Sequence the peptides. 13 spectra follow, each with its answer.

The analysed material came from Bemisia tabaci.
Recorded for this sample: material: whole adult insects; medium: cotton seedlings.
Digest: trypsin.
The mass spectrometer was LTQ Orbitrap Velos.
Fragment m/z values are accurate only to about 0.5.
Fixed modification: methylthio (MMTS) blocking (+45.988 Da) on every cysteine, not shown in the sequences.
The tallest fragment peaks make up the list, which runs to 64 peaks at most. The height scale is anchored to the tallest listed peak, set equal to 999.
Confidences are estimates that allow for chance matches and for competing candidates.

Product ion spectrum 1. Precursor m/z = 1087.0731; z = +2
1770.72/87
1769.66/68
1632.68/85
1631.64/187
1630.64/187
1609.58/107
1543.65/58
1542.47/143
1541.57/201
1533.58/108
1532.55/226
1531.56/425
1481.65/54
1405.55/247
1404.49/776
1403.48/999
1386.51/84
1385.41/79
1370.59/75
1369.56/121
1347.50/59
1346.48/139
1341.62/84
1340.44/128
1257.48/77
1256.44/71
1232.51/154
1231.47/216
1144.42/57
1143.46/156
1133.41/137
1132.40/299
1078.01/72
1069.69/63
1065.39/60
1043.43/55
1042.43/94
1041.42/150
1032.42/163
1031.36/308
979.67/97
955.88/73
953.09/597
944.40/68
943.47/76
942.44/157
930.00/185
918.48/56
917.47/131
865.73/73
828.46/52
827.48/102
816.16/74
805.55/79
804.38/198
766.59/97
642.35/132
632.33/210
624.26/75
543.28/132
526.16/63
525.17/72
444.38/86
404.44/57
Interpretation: SQVEVVKGDVTNLGDVESAVK (firm)
Bond coverage: 13 of 20
Organism: Bemisia tabaci
Observed mass: 2172.132 Da
Labelled peaks:
- 1403.48: y14
- 1404.49: y14 M+1
- 1531.56: y15
- 1031.36: y10
- 1132.40: y11
- 1532.55: y15 M+1
- 1231.47: y12
- 632.33: y6
- 1541.57: b15
- 804.38: y8
- 1630.64: y16
- 1631.64: y16 M+1
- 930.00: y18 2+
- 1032.42: y10 M+1
- 942.44: b9
- 1232.51: y12 M+1
- 1041.42: b10
- 1542.47: b15 M+1
- 1346.48: y13
- 1133.41: y11 M+1
- 642.35: b6
- 543.28: b5
- 917.47: y9
- 1369.56: b13
- 827.48: b8
- 766.59: y15 2+
- 979.67: y19 2+
- 1042.43: b10 M+1
- 1770.72: b17 M+1
- 1386.51: y14-NH3
- 1385.41: y14-H2O
- 805.55: y8 M+1
- 943.47: b9 M+1
- 1370.59: b13 M+1
- 624.26: b6-H2O
- 1078.01: precursor-H2O 2+
- 525.17: b5-H2O
- 1256.44: b12
- 1769.66: b17
- 1347.50: y13 M+1
- 918.48: y9 M+1
- 828.46: b8 M+1

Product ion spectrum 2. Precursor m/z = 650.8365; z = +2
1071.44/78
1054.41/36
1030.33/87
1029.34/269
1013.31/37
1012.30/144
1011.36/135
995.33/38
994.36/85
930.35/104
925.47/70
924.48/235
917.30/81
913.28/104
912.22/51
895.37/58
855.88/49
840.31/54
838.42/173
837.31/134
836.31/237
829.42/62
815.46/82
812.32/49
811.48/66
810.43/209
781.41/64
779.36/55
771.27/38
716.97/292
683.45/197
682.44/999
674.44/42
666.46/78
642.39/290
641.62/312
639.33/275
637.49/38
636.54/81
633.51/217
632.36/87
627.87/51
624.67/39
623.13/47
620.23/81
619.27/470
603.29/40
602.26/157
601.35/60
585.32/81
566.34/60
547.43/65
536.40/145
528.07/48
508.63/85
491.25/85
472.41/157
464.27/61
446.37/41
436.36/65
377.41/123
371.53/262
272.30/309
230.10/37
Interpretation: NDFNQPLTVPR (firm)
Bond coverage: 8 of 10
Organism: Bemisia tabaci
Observed mass: 1299.658 Da
Labelled peaks:
- 682.44: y6
- 619.27: b5
- 641.62: precursor-H2O 2+
- 272.30: y2
- 1029.34: b9
- 924.48: y8
- 810.43: y7
- 683.45: y6 M+1
- 472.41: y4
- 602.26: b5-NH3
- 536.40: y9 2+
- 1011.36: b9-H2O
- 377.41: b3
- 930.35: b8
- 913.28: b8-NH3
- 1030.33: b9 M+1
- 491.25: b4
- 620.23: b5 M+1
- 585.32: y5
- 925.47: y8 M+1
- 829.42: b7
- 601.35: b5-H2O
- 603.29: b5-NH3 M+1
- 230.10: b2

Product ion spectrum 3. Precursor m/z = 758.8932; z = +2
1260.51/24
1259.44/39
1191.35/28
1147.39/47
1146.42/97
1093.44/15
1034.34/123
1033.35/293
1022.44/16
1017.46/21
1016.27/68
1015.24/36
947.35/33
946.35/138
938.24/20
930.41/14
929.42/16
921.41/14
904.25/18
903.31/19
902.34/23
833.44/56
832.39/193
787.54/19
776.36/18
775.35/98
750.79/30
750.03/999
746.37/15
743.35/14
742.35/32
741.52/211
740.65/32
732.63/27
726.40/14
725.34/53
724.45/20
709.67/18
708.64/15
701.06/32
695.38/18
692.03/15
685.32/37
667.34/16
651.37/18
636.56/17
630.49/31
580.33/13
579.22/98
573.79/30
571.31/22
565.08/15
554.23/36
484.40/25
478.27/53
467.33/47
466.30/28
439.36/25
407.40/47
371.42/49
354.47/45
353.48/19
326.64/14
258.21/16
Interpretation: QEIISNGPVTATMR (firm)
Bond coverage: 8 of 13
Organism: Bemisia tabaci
Observed mass: 1515.772 Da
Labelled peaks:
- 750.03: precursor-H2O 2+
- 1033.35: y10
- 832.39: y8
- 946.35: y9
- 1034.34: y10 M+1
- 579.22: y5
- 775.35: y7
- 1146.42: y11
- 833.44: y8 M+1
- 725.34: b7-NH3
- 478.27: y4
- 1147.39: y11 M+1
- 467.33: b4-NH3
- 1259.44: y12
- 685.32: b6
- 554.23: b5-NH3
- 947.35: y9 M+1
- 630.49: y12 2+
- 573.79: y11 2+
- 466.30: b4-H2O
- 484.40: b4
- 1260.51: y12 M+1
- 571.31: b5
- 776.36: y7 M+1
- 726.40: b7-NH3 M+1
- 580.33: y5 M+1

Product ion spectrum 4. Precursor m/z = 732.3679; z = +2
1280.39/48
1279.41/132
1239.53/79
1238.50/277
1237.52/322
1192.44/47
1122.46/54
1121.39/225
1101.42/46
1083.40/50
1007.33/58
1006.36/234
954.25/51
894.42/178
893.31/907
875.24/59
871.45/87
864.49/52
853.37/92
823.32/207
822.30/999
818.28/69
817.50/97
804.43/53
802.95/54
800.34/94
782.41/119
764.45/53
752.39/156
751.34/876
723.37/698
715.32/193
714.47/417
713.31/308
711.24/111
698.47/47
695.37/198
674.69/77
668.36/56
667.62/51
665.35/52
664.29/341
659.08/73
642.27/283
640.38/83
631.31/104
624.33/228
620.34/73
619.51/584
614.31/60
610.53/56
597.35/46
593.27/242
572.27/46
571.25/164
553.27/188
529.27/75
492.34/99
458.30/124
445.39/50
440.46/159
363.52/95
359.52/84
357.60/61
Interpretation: LASADLAASATESEK (firm)
Bond coverage: 11 of 14
Organism: Bemisia tabaci
Observed mass: 1462.721 Da
Labelled peaks:
- 822.30: y8
- 893.31: y9
- 751.34: y7
- 723.37: precursor-H2O 2+
- 664.29: y6
- 713.31: b8
- 642.27: b7
- 593.27: y5
- 1006.36: y10
- 624.33: b7-H2O
- 1121.39: y11
- 823.32: y8 M+1
- 695.37: b8-H2O
- 553.27: b6-H2O
- 894.42: y9 M+1
- 571.25: b6
- 752.39: y7 M+1
- 1279.41: y13
- 458.30: b5
- 782.41: b9-H2O
- 631.31: y13-H2O 2+
- 492.34: y4
- 800.34: b9
- 853.37: b10-H2O
- 871.45: b10
- 640.38: y13 2+
- 614.31: a7
- 875.24: y9-H2O
- 1007.33: y10 M+1
- 1122.46: y11 M+1
- 804.43: y8-H2O
- 665.35: y6 M+1
- 1083.40: b12-H2O
- 1280.39: y13 M+1
- 1192.44: y12
- 1101.42: b12
- 572.27: b6 M+1

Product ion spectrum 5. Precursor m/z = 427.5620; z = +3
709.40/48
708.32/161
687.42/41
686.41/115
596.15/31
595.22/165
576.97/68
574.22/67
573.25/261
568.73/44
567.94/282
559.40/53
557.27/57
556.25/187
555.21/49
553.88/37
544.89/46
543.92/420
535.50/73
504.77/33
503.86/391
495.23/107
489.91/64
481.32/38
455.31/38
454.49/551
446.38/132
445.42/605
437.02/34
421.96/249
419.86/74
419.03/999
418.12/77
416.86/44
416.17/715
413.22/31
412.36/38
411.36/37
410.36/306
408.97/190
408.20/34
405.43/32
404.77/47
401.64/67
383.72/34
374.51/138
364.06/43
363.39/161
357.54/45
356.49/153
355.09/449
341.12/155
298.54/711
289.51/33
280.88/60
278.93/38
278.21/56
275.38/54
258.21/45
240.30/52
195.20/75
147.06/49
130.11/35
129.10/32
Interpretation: GHREDIQAVQK (firm)
Bond coverage: 7 of 10
Organism: Bemisia tabaci
Observed mass: 1279.664 Da
Labelled peaks:
- 419.03: b7 2+
- 298.54: b5 2+
- 445.42: y4
- 454.49: b8 2+
- 355.09: b6 2+
- 543.92: y9 2+
- 503.86: b9 2+
- 567.94: b10 2+
- 573.25: y5
- 421.96: precursor-H2O 3+
- 556.25: y5-NH3
- 595.22: b5
- 708.32: b6
- 446.38: y4 M+1
- 686.41: y6
- 495.23: b9-NH3 2+ or b9-H2O 2+
- 195.20: b2
- 574.22: y5 M+1
- 557.27: y5-NH3 M+1
- 147.06: y1
- 709.40: b6 M+1
- 687.42: y6 M+1
- 596.15: b5 M+1

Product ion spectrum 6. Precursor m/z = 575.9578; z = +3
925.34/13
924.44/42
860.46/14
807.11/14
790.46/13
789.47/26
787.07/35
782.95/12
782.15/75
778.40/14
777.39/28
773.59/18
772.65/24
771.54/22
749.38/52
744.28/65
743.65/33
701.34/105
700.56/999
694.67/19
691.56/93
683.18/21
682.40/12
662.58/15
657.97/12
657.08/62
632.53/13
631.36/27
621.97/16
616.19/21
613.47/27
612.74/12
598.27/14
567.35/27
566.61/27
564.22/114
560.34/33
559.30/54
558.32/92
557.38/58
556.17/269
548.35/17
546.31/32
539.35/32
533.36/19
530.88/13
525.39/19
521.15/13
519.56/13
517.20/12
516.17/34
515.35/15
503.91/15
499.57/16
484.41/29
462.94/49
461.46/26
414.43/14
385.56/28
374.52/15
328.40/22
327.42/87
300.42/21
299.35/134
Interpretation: YYSSDIHASAFVLPR (firm)
Bond coverage: 5 of 14
Organism: Bemisia tabaci
Observed mass: 1724.852 Da
Labelled peaks:
- 700.56: y13 2+
- 556.17: y10 2+
- 299.35: a2
- 691.56: y13-H2O 2+
- 327.42: b2
- 782.15: y14 2+
- 657.08: y12 2+
- 385.56: y3

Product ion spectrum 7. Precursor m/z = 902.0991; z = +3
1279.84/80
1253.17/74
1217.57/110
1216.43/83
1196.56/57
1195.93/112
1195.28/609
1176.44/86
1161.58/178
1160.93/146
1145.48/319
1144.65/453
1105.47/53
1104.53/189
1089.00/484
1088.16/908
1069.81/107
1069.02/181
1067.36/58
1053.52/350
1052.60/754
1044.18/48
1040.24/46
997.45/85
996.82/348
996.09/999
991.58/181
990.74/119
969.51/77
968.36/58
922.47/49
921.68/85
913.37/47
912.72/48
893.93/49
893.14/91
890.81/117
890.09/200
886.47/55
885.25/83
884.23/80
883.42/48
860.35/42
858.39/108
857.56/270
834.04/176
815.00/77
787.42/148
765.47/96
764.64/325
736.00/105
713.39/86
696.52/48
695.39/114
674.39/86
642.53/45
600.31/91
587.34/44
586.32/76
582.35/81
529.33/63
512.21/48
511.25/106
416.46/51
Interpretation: QAAILAGVPVHSSAWCVNMLCGSGLK (firm)
Bond coverage: 11 of 25
Organism: Bemisia tabaci
Observed mass: 2703.275 Da
Labelled peaks:
- 1144.65: b12
- 1145.48: b12 M+1
- 1104.53: y21 2+
- 1069.02: y20 2+
- 1160.93: y22 2+
- 1217.57: y23 2+
- 736.00: b15-H2O 2+
- 893.14: y16 2+
- 713.39: y20 3+
- 1216.43: y11
- 1279.84: b25 2+ or y25-H2O 2+
- 1253.17: y24 2+
- 529.33: b11 2+
- 1067.36: y10
- 968.36: y9

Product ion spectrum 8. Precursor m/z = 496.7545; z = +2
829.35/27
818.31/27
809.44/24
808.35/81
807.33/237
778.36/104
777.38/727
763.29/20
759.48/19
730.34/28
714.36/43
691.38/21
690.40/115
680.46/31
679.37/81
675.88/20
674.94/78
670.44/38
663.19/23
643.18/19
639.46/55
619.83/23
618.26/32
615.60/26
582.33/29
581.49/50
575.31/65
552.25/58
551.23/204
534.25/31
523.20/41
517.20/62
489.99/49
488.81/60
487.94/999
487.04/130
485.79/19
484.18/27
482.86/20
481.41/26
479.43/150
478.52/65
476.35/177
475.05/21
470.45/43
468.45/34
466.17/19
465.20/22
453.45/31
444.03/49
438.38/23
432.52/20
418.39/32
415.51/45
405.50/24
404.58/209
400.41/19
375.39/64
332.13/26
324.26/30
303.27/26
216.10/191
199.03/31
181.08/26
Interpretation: SQSDVTSLR (firm)
Bond coverage: 6 of 8
Organism: Bemisia tabaci
Observed mass: 991.494 Da
Labelled peaks:
- 487.94: precursor-H2O 2+
- 777.38: y7
- 216.10: b2
- 476.35: y4
- 690.40: y6
- 778.36: y7 M+1
- 575.31: y5
- 517.20: b5
- 618.26: b6
- 199.03: b2-NH3
- 818.31: b8
- 303.27: b3
- 691.38: y6 M+1

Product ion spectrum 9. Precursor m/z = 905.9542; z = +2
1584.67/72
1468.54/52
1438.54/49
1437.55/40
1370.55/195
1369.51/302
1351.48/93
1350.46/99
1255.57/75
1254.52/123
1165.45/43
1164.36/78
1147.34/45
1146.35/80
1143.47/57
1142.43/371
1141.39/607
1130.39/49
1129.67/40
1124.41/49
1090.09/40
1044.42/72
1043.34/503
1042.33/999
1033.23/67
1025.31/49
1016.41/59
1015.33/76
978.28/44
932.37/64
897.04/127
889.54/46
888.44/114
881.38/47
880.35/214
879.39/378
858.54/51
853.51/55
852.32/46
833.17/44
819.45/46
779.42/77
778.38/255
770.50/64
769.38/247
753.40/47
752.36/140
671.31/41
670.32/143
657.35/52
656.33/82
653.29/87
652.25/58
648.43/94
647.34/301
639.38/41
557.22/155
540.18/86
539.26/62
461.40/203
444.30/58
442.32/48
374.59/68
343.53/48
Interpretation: INDVDIVYTMWSNLK (firm)
Bond coverage: 9 of 14
Organism: Bemisia tabaci
Observed mass: 1809.894 Da
Labelled peaks:
- 1042.33: y8
- 1141.39: y9
- 1043.34: y8 M+1
- 879.39: y7
- 1142.43: y9 M+1
- 1369.51: y11
- 647.34: y5
- 778.38: y6
- 769.38: b7
- 880.35: y7 M+1
- 461.40: y4
- 1370.55: y11 M+1
- 557.22: b5
- 670.32: b6
- 752.36: b7-NH3
- 897.04: precursor-H2O 2+
- 1254.52: y10
- 1350.46: b11
- 648.43: y5 M+1
- 1351.48: b11 M+1
- 653.29: b6-NH3
- 540.18: b5-NH3
- 1146.35: b10-H2O
- 1164.36: b10
- 779.42: y6 M+1
- 1015.33: b9-H2O
- 1255.57: y10 M+1
- 770.50: b7 M+1
- 932.37: b8
- 539.26: b5-H2O
- 444.30: y4-NH3
- 652.25: b6-H2O
- 1025.31: y8-NH3
- 1124.41: y9-NH3
- 442.32: b4
- 753.40: b7-NH3 M+1
- 1147.34: b10-H2O M+1
- 1165.45: b10 M+1
- 671.31: b6 M+1
- 1437.55: b12

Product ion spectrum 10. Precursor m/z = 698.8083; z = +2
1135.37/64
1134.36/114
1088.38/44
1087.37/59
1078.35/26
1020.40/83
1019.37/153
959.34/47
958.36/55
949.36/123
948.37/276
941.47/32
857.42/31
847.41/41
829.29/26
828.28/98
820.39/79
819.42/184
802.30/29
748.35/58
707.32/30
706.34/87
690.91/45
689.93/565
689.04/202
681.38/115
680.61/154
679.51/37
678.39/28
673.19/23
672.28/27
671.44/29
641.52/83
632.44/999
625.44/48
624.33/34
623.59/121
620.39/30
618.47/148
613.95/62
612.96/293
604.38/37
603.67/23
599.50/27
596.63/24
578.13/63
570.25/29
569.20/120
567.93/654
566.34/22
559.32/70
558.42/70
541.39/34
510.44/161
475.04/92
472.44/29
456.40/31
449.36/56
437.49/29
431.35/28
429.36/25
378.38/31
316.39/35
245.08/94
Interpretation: FGNHIHLEADED (firm)
Bond coverage: 9 of 11
Organism: Bemisia tabaci
Observed mass: 1395.602 Da
Labelled peaks:
- 632.44: b11 2+
- 567.93: b10 2+
- 689.93: precursor-H2O 2+
- 948.37: b8
- 819.42: b7
- 510.44: b9 2+
- 1019.37: b9
- 949.36: b8 M+1
- 569.20: b5
- 1134.36: b10
- 828.28: y7
- 245.08: y2-H2O
- 706.34: b6
- 1020.40: b9 M+1
- 820.39: b7 M+1
- 1135.37: b10 M+1
- 578.13: y5
- 941.47: y8
- 707.32: b6 M+1
- 570.25: b5 M+1
- 802.30: b7-NH3
- 829.29: y7 M+1
- 1078.35: y9

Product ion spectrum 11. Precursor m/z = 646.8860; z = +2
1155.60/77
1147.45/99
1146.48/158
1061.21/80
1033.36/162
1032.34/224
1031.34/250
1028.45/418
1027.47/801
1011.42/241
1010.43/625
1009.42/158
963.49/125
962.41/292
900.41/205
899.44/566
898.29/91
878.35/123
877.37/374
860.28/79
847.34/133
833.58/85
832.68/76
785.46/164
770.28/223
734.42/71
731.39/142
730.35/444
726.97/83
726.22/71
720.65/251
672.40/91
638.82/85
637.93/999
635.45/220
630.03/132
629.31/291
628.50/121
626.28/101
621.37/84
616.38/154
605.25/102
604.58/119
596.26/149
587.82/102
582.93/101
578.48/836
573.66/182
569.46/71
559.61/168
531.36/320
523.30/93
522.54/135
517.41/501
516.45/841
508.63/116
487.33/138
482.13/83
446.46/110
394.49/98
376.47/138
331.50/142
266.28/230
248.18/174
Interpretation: HKQGGLLIDAIK (firm)
Bond coverage: 9 of 11
Organism: Bemisia tabaci
Observed mass: 1291.757 Da
Labelled peaks:
- 637.93: precursor-H2O 2+
- 578.48: y11 2+
- 1027.47: y10
- 899.44: y9
- 1028.45: y10 M+1
- 962.41: b9
- 266.28: b2
- 900.41: y9 M+1
- 248.18: b2-H2O
- 785.46: y7
- 1146.48: b11
- 847.34: b8
- 963.49: b9 M+1
- 1147.45: b11 M+1
- 672.40: y6
- 621.37: b6
- 1155.60: y11
- 569.46: y11-H2O 2+
- 734.42: b7

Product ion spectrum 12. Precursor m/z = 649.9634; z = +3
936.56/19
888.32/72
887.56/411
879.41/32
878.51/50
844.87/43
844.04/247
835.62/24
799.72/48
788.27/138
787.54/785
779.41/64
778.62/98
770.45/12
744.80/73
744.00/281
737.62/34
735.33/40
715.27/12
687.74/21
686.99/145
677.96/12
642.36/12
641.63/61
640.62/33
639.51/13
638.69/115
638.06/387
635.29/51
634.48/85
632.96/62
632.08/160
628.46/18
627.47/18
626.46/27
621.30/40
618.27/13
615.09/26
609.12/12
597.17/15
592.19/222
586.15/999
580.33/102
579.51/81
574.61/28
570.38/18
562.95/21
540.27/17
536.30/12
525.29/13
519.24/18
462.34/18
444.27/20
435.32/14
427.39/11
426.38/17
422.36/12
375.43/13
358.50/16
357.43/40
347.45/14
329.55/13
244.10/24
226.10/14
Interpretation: SSSLSNSQSNLQSDSHNR (firm)
Bond coverage: 6 of 17
Organism: Bemisia tabaci
Observed mass: 1946.868 Da
Labelled peaks:
- 586.15: y16-H2O 3+
- 787.54: y14 2+
- 887.56: y16 2+ or b17 2+
- 744.00: y13 2+
- 844.04: y15 2+
- 592.19: y16 3+
- 686.99: y12 2+
- 778.62: y14-H2O 2+
- 634.48: y11-H2O 2+
- 579.51: y10 2+
- 244.10: b3-H2O
- 444.27: b5-H2O

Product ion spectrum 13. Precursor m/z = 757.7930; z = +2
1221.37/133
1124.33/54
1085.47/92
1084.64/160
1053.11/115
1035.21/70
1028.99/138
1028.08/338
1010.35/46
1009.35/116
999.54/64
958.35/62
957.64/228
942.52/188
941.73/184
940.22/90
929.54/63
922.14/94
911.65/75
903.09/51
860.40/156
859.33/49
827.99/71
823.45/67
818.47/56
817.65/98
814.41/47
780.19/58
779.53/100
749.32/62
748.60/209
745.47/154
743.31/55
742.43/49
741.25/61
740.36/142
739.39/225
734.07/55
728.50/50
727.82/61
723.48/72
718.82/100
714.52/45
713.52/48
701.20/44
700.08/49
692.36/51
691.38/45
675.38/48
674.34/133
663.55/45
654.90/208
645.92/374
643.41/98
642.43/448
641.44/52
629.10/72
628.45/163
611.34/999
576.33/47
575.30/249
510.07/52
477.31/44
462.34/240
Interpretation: CGSPDCDAVISEAR (firm)
Bond coverage: 8 of 13
Organism: Bemisia tabaci
Observed mass: 1513.571 Da
Labelled peaks:
- 611.34: y11 2+
- 645.92: y12-H2O 2+
- 575.30: y5
- 462.34: y4
- 748.60: precursor-H2O 2+
- 654.90: b6 or y12 2+
- 860.40: y8
- 745.47: y7
- 674.34: y6
- 1221.37: y11
- 1009.35: y9
- 1053.11: b10
- 922.14: b9-H2O
- 940.22: b9
- 1035.21: b10-H2O
- 1124.33: y10
- 675.38: y6 M+1
- 576.33: y5 M+1
- 1010.35: y9 M+1